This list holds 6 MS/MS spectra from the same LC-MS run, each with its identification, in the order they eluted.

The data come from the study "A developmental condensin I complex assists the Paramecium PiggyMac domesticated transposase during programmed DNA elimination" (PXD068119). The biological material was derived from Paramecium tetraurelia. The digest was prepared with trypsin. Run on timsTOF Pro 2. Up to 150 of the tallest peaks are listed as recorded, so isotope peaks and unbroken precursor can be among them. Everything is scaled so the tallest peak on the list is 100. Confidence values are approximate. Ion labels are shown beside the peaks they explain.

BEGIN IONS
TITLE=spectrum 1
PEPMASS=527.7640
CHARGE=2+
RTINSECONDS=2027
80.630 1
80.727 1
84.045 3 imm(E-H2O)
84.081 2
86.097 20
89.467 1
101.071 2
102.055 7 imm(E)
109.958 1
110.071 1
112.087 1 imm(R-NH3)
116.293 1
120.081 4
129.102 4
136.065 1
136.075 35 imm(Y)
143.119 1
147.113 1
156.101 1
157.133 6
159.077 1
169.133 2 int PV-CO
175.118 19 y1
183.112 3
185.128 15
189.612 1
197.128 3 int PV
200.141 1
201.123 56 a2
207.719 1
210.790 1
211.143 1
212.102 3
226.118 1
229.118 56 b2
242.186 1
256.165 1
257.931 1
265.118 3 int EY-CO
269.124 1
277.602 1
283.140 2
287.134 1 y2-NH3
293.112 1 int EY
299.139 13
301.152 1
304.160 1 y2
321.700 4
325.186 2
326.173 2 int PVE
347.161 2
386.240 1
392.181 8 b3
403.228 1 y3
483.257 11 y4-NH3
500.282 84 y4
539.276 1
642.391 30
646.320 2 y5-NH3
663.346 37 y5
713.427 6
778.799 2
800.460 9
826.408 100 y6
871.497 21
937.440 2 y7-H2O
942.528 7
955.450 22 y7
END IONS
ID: VEYYPVER (confidence 99%)
Likely co-fragmented peptide: IAASAPGTVLR (2+), giving b2 185.128, b3 256.165, y6 642.391, y7 713.427, y8 800.460, y9 871.497, y10 942.528

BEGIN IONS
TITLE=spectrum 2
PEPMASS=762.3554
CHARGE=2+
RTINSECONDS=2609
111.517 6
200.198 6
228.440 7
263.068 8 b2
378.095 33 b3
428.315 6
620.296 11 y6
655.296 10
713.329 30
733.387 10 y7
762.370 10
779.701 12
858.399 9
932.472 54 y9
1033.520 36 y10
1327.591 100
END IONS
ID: M(+15.99)DDLTAQISTEAGR (confidence 90%)

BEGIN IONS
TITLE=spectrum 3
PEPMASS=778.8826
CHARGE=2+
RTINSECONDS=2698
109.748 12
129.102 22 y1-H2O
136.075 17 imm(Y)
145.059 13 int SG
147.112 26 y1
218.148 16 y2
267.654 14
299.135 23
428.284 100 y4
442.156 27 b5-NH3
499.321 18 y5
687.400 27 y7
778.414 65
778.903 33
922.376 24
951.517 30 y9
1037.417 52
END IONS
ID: QSGADFTYSTAPIAK (confidence 90%)

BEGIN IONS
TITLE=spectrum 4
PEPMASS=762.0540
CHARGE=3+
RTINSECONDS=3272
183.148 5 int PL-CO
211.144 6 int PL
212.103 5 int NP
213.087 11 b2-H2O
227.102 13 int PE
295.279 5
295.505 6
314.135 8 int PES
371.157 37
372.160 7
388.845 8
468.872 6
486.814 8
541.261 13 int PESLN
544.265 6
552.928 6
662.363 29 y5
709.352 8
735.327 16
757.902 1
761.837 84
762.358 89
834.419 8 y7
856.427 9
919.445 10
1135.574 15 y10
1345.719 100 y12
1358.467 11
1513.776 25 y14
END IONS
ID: (+42.01)-STPESLNPAPLTSLGDHSYKK (confidence 90%)

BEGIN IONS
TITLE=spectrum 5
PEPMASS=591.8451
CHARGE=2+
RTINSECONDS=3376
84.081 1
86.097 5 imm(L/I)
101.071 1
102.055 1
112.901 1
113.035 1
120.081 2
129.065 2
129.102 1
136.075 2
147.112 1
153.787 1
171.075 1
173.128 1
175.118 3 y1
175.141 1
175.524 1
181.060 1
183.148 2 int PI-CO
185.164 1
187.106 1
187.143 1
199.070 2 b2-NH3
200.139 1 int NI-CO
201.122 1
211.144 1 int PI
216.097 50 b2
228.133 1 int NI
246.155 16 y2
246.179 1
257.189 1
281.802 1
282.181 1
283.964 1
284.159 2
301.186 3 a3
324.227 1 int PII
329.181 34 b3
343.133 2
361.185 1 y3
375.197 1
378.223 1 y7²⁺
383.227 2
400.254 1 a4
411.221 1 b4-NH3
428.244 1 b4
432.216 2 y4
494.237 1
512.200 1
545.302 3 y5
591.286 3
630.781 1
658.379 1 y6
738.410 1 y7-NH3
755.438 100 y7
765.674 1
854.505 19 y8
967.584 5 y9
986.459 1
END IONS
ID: TNIVPIIADAR (confidence 99%)

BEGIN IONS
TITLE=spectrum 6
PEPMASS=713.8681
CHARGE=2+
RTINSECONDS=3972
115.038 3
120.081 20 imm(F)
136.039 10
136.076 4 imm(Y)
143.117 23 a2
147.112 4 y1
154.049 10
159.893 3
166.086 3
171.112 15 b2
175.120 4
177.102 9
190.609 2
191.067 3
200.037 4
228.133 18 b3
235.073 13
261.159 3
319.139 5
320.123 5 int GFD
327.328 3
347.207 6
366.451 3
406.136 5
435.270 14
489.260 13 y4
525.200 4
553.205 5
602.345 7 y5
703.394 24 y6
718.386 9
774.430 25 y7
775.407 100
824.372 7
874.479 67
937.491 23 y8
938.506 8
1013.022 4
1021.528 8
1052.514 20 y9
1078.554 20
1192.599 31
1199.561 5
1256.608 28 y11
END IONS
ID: VAGFDYATLDNLK (confidence 90%)
Likely co-fragmented peptide: SM(+15.99)NGFVGPADIFR (2+), giving y1 175.120, b2 235.073, b4 406.136, y3 435.270, b5 553.205, y6 718.386, y7 775.407, y10 1078.554, y11 1192.599